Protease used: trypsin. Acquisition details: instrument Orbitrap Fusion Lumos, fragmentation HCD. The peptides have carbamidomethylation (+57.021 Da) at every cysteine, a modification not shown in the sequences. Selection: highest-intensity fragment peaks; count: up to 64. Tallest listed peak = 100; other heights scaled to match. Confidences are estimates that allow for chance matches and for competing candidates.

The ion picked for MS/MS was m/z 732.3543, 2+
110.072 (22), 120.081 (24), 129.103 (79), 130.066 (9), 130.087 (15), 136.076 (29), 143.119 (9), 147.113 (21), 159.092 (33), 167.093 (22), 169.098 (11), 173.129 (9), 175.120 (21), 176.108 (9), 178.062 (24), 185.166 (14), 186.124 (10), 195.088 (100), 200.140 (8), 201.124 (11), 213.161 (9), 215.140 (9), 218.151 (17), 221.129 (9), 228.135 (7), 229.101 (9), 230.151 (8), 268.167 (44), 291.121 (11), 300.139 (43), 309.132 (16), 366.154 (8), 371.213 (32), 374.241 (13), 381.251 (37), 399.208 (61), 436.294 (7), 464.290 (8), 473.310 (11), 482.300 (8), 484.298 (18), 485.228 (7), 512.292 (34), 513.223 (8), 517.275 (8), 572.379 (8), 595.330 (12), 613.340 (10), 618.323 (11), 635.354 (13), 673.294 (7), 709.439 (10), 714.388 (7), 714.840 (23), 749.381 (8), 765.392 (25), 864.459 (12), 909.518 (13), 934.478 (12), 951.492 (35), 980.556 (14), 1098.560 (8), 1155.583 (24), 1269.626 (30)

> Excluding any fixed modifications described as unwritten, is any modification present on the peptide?
Nope.

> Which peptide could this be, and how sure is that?
GHNGFSVFTGVGER
Conf.: 0.99

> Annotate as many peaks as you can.
mz,ion
110.072,imm. H
120.081,imm. F
167.093,a2+
175.120,y1+
195.088,b2+
291.121,b3-H2O+
309.132,b3+
366.154,b4+
485.228,a5+
513.223,b5+
517.275,y5+
618.323,y6+
765.392,y7+
864.459,y8+
951.492,y9+
1098.560,y10+
1155.583,y11+
1269.626,y12+

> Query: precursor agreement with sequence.
The error is -0.9 ppm, given a calculated m/z of 732.3549.

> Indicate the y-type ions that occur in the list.
y1, y5, y6, y7, y8, y9, y10, y11 and y12.

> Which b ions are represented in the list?
b2, b3, b4 and b5.